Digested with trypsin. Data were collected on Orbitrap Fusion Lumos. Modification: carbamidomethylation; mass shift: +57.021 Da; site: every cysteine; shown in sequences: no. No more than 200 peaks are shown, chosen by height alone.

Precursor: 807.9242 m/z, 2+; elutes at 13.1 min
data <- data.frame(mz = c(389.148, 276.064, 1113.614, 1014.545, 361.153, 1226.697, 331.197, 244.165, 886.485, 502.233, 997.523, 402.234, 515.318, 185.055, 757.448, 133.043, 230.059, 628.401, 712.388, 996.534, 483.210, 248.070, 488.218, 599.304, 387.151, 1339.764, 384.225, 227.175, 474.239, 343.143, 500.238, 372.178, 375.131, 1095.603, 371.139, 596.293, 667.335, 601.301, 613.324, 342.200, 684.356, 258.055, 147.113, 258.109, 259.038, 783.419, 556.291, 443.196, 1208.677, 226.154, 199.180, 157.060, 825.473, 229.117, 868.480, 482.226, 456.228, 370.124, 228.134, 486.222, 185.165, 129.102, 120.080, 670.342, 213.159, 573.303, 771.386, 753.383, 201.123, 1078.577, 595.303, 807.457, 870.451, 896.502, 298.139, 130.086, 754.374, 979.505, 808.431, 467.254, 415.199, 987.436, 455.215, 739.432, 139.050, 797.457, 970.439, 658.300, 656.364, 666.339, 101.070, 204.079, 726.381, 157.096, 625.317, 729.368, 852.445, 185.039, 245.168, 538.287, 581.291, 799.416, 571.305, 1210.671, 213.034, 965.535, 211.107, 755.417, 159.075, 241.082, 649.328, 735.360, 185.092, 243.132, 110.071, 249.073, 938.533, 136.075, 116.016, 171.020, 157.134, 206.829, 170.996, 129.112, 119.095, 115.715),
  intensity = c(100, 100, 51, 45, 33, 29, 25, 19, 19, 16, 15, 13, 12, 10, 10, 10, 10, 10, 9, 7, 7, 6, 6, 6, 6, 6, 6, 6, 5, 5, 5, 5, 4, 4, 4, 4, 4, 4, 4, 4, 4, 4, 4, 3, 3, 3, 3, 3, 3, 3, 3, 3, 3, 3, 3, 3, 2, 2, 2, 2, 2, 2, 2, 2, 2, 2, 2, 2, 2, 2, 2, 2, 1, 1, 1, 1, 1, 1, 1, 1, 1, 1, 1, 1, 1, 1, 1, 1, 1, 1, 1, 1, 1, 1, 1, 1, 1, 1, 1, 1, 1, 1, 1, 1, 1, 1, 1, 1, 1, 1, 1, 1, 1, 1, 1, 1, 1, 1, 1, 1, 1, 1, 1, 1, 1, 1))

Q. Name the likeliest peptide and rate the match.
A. CDILVQEELLASPK - 99%

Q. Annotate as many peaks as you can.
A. y(1) at 147.113, y(2) at 244.165, y(3) at 331.197, y(4) at 402.234, y(5) at 515.318, y(6) at 628.401, y(7) at 757.448, y(8) at 886.485, y(9) at 1014.545, y(10) at 1113.614, y(11) at 1226.697, b(2) at 276.064, b(3) at 389.148, b(4) at 502.233, b(5) at 601.301, b(8) at 987.436, y(1)-H2O at 129.102, y(1)-NH3 at 130.086, y(2)-H2O at 226.154, y(4)-H2O at 384.225, y(7)-H2O at 739.432, y(8)-H2O at 868.480, y(9)-H2O at 996.534, y(9)-NH3 at 997.523, y(10)-H2O at 1095.603, y(11)-H2O at 1208.677, b(2)-H2O at 258.055, b(3)-H2O at 371.139, a(1) at 133.043, a(2) at 248.070, a(3) at 361.153, a(4) at 474.239, a(5) at 573.303, prec-NH3 2+ at 799.416, int. SP-CO at 157.096, int. AS at 159.075, int. SP at 185.092, int. LV-CO at 185.165, int. IL-CO at 199.180, int. DI-CO at 201.123, int. LV at 213.159, int. IL at 227.175, int. VQ at 228.134, int. DI at 229.117, int. EL at 243.132, int. QE at 258.109, int. DIL at 342.200, int. EEL at 372.178, int. QEE at 387.151, int. VQEE at 486.222, immonium Q at 101.070, y(2) isotope at 245.168, a(2) isotope at 249.073

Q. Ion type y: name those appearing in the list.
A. y1, y2, y3, y4, y5, y6, y7, y8, y9, y10 and y11.